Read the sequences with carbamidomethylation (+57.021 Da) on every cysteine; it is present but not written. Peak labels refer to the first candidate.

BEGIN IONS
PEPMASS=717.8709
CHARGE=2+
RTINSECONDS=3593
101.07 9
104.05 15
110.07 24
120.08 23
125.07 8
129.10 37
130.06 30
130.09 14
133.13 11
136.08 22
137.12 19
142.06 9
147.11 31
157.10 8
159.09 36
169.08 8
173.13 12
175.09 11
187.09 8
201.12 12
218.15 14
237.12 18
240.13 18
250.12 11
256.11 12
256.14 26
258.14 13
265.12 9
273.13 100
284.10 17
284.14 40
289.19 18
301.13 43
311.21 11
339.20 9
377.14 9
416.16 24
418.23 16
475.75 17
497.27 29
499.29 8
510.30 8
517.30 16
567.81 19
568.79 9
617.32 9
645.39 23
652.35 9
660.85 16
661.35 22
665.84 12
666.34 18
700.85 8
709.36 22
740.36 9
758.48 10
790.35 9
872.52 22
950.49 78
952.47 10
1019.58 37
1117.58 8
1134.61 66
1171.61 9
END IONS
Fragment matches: y1+ +K = 147.11; y2+ +A = 218.15; y3+ +A = 289.19; y4+ +E = 418.23; y5+ +V = 517.30; y6+ +K = 645.39; y7+ +L = 758.48; y8+ +N = 872.52; y9+ +F = 1019.58; y9++ = 510.30; y10+ +D = 1134.61; y10++ = 567.81; y11++ +W = 660.85; b2+ +NW = 301.13; b3+ +D = 416.16; b6+ +FNL = 790.35; y1-H2O+ = 129.10; y1-NH3+ = 130.09; y2-NH3+ = 201.12; y5-H2O+ = 499.29; y10-NH3+ = 1117.58; b2-NH3+ = 284.10; a2+ = 273.13; precursor-NH3++ = 709.36; DFN internal = 377.14; imm. F = 120.08; imm. W = 159.09; y11++ isotope = 661.35
Candidate sequences:
1. NWDFNLKVEAAK (very high, 99%)
PTMs: none; Theoretical neutral mass: 1433.7303 Da; Share of listed intensity explained: 54%; Cleavages seen: 11 of 11; Protein's organism: Homo sapiens; Measured neutral mass: 1433.727 Da; Order not shown by the fragments: none

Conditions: The sample comes from Homo sapiens. Experimental condition: extract: whole proteome; method: triplex SILAC (light/medium/heavy), basic reversed-phase fractionation, Q Exactive; silac mix: light lenalidomide 1 uM, medium lenalidomide 10 uM, heavy DMSO; fraction: 11. The protease used was trypsin. Note that fragmentation was by HCD.